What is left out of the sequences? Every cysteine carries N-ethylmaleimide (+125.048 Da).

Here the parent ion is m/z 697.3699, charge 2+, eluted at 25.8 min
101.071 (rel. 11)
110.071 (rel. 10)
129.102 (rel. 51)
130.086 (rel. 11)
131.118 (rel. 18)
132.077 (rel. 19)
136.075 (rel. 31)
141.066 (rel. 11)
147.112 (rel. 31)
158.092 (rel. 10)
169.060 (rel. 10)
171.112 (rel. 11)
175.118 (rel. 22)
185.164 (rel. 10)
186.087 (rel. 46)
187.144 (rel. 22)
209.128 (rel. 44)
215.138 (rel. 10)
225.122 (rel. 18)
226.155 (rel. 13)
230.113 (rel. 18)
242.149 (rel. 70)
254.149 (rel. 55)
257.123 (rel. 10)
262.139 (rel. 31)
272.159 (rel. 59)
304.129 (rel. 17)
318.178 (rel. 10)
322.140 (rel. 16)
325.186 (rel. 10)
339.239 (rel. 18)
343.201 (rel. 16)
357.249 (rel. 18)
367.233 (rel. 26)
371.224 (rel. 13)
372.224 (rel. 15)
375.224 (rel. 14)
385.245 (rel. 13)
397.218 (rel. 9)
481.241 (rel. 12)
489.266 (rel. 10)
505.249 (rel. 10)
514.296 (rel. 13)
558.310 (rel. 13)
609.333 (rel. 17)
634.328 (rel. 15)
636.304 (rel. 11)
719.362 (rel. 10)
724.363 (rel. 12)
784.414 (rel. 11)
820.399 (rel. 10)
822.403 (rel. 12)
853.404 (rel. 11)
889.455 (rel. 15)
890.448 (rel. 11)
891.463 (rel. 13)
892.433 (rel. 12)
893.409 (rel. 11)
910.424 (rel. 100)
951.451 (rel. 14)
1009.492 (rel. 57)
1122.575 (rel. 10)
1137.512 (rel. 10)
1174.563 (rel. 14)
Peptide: LGTLVGEDKYGNK (99%)
Modified residues: none
Elemental formula: C61H100N16O21
Precursor neutral mass: 1392.725 Da
Order taken from the database: L1-G2, G11-N12
Annotated peaks: y8+ (910.42), b3+ (272.16), y9+ (1009.49), b3-H2O+ (254.15), y1-H2O+ (129.10), immonium Y (136.08), y1+ (147.11), b4-H2O+ (367.23), a4+ (357.25), y5+ (609.33), b4+ (385.25), y4+ (481.24), y6+ (724.36), y7+ (853.40), b2+ (171.11), y1-NH3+ (130.09), y3+ (318.18), y9++ (505.25), y10+ (1122.58)
Further peaks fit a co-eluting peptide: ANAGEESVM(ox)NLDK/2 at m/z 697.32, with b2+ (186.09), b3+ (257.12), y2+ (262.14), y3+ (375.22), y4+ (489.27), y5+ (636.30), y7+ (822.40), y10+ (1137.51)

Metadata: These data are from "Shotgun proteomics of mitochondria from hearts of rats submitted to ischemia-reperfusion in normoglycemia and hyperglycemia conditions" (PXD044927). The sample comes from Rattus norvegicus. Study of how hyperglycemia affects heart sensitivity to ischemia-reperfusion. Isolated rat hearts were perfused ex vivo with normoglycemic or hyperglycemic Krebs-Henseleit buffer and submitted to ischemia-reperfusion, and cardiac mitochondria were analysed by label-free shotgun proteomics. Sample conditions: material: cardiac mitochondria; treatment: ex vivo ischemia-reperfusion; medium: hyperglycemic Krebs-Henseleit buffer. The digestion used trypsin. Analysis was carried out on Q Exactive HF.